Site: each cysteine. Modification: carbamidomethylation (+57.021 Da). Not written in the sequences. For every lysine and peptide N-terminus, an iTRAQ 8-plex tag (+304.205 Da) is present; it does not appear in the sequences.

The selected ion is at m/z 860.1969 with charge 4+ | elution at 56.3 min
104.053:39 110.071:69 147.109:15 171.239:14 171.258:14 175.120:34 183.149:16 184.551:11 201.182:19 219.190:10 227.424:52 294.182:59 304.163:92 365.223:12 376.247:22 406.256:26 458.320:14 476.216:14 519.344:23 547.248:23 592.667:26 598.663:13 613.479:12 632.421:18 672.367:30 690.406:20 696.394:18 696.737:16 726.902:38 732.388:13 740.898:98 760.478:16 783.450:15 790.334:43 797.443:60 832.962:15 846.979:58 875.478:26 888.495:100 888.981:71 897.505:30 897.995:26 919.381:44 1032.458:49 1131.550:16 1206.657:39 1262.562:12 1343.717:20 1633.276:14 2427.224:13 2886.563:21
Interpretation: TILQMSLDHHIVTPLTAMVIENEAGDER
Confidence in the match: 99%
Calculated monoisotopic mass: 3436.7637 Da; Mass error: -1.5 ppm; Intensity explained: 67%; Bond coverage: 19 of 27; Observed mass: 3436.758 Da; Stretches of unproven order: M5-D8, P14-A17, N22-E23, G25-D26
Peak annotations:
| m/z | ion |
|---|---|
| 104.053 | M immonium |
| 110.071 | H immonium |
| 175.120 | y1+ |
| 304.163 | y2+ |
| 406.256 | b1+ |
| 476.216 | y4+ |
| 519.344 | b2+ |
| 547.248 | y5+ |
| 598.663 | b13+++ |
| 632.421 | b3+ |
| 672.367 | b9++ |
| 732.388 | b10-NH3++ |
| 740.898 | b10++ |
| 760.478 | b4+ |
| 790.334 | y7+ |
| 797.443 | b11++ |
| 846.979 | b12++ |
| 888.495 | b13-H2O++ |
| 888.981 | b13-NH3++ |
| 897.505 | b13++ |
| 919.381 | y8+ |
| 1032.458 | y9+ |
| 1131.550 | y10+ |
| 1206.657 | b8+ |
| 1262.562 | y11+ |
| 1343.717 | b9+ |

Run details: Sample from Capra hircus. Recorded for this sample: strain: Anhui white goat; material: ovary; itraq mix: prepubertal and pubertal ovaries. Digestion enzyme: trypsin. The instrument in this experiment was Q Exactive HF.